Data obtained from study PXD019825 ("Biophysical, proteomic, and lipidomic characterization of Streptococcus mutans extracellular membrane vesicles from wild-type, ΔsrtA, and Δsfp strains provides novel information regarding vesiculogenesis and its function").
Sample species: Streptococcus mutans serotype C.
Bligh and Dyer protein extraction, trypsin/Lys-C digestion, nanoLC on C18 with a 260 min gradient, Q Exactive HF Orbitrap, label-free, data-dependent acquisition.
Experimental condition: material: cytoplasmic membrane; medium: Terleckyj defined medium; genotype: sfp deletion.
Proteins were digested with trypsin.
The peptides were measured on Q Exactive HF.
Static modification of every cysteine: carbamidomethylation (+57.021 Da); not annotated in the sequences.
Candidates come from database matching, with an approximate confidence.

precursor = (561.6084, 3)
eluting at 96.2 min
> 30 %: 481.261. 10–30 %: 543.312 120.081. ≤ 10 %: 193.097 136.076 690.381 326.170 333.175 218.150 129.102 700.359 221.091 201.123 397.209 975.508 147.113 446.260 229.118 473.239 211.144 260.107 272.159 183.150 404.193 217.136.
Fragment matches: 543.312: y5, 120.081: imm(F), 193.097: a2, 136.076: imm(Y), 690.381: y6, 326.170: internal-PLD, 333.175: y3, 218.150: y2, 129.102: y1-H2O, 221.091: b2, 201.123: y2-NH3, 397.209: internal-PLDA, 975.508: y9, 147.113: y1, 446.260: y4, 229.118: internal-VE, 473.239: internal-DIFP, 211.144: internal-PL, 260.107: internal-AGM, 272.159: y5++, 183.150: internal-PL-CO
Peptide candidates:
1. GYAGMVEGDIFPLDAK (99%)
PTMs: none
Formula: C76H115N17O24S
Calculated monoisotopic mass: 1681.8022 Da
Intensity explained: 50%
Bond coverage: 8 of 15
Protein match: ATP-dependent 6-phosphofructokinase (pfkA, Q8DTX6)
Neutral mass: 1681.803 Da
Residues whose order the peaks leave open: G1-Y2, A3-E7, G8-I10